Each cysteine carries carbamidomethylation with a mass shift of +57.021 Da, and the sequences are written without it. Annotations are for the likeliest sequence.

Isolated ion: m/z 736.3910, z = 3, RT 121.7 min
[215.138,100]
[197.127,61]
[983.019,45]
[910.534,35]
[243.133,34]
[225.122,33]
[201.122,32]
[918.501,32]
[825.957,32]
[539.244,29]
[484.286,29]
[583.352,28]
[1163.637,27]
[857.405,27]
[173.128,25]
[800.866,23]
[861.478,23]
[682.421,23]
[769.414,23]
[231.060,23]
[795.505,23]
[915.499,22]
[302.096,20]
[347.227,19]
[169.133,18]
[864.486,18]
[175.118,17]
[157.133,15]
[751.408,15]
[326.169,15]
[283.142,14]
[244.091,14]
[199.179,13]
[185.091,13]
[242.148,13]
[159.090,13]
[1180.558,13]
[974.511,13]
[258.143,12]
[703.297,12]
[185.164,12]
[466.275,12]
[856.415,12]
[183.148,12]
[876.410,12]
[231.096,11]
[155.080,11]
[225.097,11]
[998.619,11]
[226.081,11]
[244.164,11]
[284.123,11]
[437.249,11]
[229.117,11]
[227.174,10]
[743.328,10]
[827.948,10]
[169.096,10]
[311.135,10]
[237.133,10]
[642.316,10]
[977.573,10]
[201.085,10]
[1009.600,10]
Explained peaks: a2 at 215.138 | y17++ at 983.019 | y8 at 910.534 | b2 at 243.133 | b2-H2O at 225.122 | SL internal at 201.122 | y16++ at 918.501 | y14++ at 825.957 | b5-H2O at 539.244 | y4 at 484.286 | y5 at 583.352 | SL-CO internal at 173.128 | y15++ at 861.478 | y6 at 682.421 | y13++ at 769.414 | y7 at 795.505 | y3 at 347.227 | EN internal at 244.091 | b10-H2O at 1180.558 | y4-H2O at 466.275 | HS internal at 225.097 | EN-H2O internal at 226.081 | VHSL internal at 437.249 | EV internal at 229.117 | VH internal at 237.133 | y9 at 1009.600
Best hit: ELENALERNEVDLVVHSLK
Estimated confidence: near certain, 99%
Mods: none; Theoretical neutral mass: 2206.1594 Da; Error: -3.7 ppm; Matched intensity: 53%; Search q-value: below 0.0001; Taxon: Sparus aurata; Measured neutral mass: 2206.151 Da; Order not shown by the fragments: E1-L2, E7-E10, S17-K19
Probably co-isolated: YFGELLADVYRK/2 at m/z 737.39, with b2 at 311.135 | y6 at 751.408 | y7 at 864.486 | y8 at 977.573 | y10 at 1163.637

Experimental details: The sample was taken from Sparus aurata. Experimental condition: material: skin mucus; treatment: hypoxia. Protease: trypsin. MS/MS acquired on Q Exactive.